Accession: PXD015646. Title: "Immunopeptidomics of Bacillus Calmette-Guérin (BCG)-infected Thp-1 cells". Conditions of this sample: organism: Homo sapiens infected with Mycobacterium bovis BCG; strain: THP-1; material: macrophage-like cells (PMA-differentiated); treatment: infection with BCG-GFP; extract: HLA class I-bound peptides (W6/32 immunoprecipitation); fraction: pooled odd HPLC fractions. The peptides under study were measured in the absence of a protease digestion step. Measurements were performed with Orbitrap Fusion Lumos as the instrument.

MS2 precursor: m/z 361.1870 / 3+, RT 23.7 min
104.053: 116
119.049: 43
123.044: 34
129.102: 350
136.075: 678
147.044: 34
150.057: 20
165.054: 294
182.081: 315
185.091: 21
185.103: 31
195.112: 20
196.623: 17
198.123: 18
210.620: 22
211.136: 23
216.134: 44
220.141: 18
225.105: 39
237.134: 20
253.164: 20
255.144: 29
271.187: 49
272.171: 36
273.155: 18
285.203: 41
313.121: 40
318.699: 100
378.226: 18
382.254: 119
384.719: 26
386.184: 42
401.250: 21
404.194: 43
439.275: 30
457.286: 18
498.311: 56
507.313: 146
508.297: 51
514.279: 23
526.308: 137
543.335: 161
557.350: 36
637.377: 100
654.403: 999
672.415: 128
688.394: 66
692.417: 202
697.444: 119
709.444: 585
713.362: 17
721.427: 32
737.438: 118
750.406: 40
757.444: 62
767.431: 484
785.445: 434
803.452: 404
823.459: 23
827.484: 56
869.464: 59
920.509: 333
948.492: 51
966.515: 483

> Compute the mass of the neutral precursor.
First m/z − 1.00728, then × 3: 1080.539 Da.

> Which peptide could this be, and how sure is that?
DPRKGSKMY
Match confidence: 99%
Competing matches: n/a

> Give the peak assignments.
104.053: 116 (Imm-M)
119.049: 43 (?)
123.044: 34 (?)
129.102: 350 (?)
136.075: 678 (Imm-Y)
147.044: 34 (?)
150.057: 20 (?)
165.054: 294 (?)
182.081: 315 (y1)
185.091: 21 (a2)
185.103: 31 (?)
195.112: 20 (?)
196.623: 17 (?)
198.123: 18 (?)
210.620: 22 (?)
211.136: 23 (?)
216.134: 44 (?)
220.141: 18 (?)
225.105: 39 (?)
237.134: 20 (?)
253.164: 20 (?)
255.144: 29 (KGS-18 internal)
271.187: 49 (?)
272.171: 36 (?)
273.155: 18 (KGS internal)
285.203: 41 (?)
313.121: 40 (y2)
318.699: 100 (?)
378.226: 18 (?)
382.254: 119 (PRK internal)
384.719: 26 (?)
386.184: 42 (?)
401.250: 21 (KGSK internal)
404.194: 43 (GSKM internal)
439.275: 30 (PRKG internal)
457.286: 18 (?)
498.311: 56 (?)
507.313: 146 (?)
508.297: 51 (?)
514.279: 23 (?)
526.308: 137 (PRKGS internal)
543.335: 161 (?)
557.350: 36 (?)
637.377: 100 (?)
654.403: 999 (PRKGSK internal)
672.415: 128 (?)
688.394: 66 (?)
692.417: 202 (?)
697.444: 119 (?)
709.444: 585 (?)
713.362: 17 (y6)
721.427: 32 (?)
737.438: 118 (?)
750.406: 40 (?)
757.444: 62 (?)
767.431: 484 (?)
785.445: 434 (?)
803.452: 404 (?)
823.459: 23 (?)
827.484: 56 (?)
869.464: 59 (y7)
920.509: 333 (?)
948.492: 51 (?)
966.515: 483 (y8)

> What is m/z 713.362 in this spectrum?
Peak at m/z 713.362, assigned y6: the last 6 residues (KGSKMY), charge 1+.